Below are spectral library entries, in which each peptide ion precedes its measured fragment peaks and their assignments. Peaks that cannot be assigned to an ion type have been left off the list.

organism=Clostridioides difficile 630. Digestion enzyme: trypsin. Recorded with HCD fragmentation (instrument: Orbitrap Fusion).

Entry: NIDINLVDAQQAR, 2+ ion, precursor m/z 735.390
175.118[185] "y(1)"
200.139[999] "a(2)"
228.134[477] "b(2)"
343.161[603] "b(3)"
456.245[135] "b(4)"
573.309[549] "y(5)"
787.408[545] "y(7)"
900.492[252] "y(8)"
1014.539[849] "y(9)"
1225.603[160] "y(11)-NH3"
1242.650[411] "y(11)"
Conf.: 99%

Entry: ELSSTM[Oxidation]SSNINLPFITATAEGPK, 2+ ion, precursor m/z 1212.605
215.139[62] "a(2)"
217.133[20] "internal PF-CO"
225.124[18] "b(2)-H2O"
226.155[31] "y(2)-H2O"
228.134[42] "internal NI"
235.074[31] "internal M[Oxidation]S"
243.134[33] "b(2)"
244.166[55] "y(2)"
245.128[66] "internal PF"
249.090[35] "internal TM[Oxidation]"
258.108[25] "internal AEG"
301.186[213] "y(3)"
312.155[80] "b(3)-H2O"
318.111[52] "internal STM[Oxidation]-H2O"
336.122[38] "internal STM[Oxidation]"
358.213[47] "internal LPF"
402.199[18] "internal SSNI"
412.219[40] "y(4)-H2O"
430.231[133] "y(4)"
436.150[25] "internal M[Oxidation]SSN"
459.261[46] "internal PFIT"
500.235[55] "b(5)-H2O"
501.267[163] "y(5)"
530.299[45] "internal PFITA"
584.306[19] "y(6)-H2O"
602.316[205] "y(6)"
631.343[32] "internal PFITAT"
647.268[51] "b(6)-H2O"
665.286[29] "b(6)"
673.354[152] "y(7)"
734.303[18] "b(7)-H2O"
756.391[28] "y(8)-H2O"
774.400[319] "y(8)"
887.485[112] "y(9)"
935.382[19] "b(9)-H2O"
953.385[21] "b(9)"
1034.547[46] "y(10)"
1048.464[54] "b(10)-H2O"
1066.484[23] "b(10)"
1113.597[58] "y(11)-H2O"
1131.605[999] "y(11)"
1244.692[158] "y(12)"
1275.588[22] "b(12)-H2O"
1340.709[21] "y(13)-H2O"
1341.707[37] "y(13)-NH3"
1358.732[296] "y(13)"
1471.834[91] "y(14)"
1585.860[55] "y(15)"
1672.897[47] "y(16)"
1759.915[37] "y(17)"
Conf.: 99%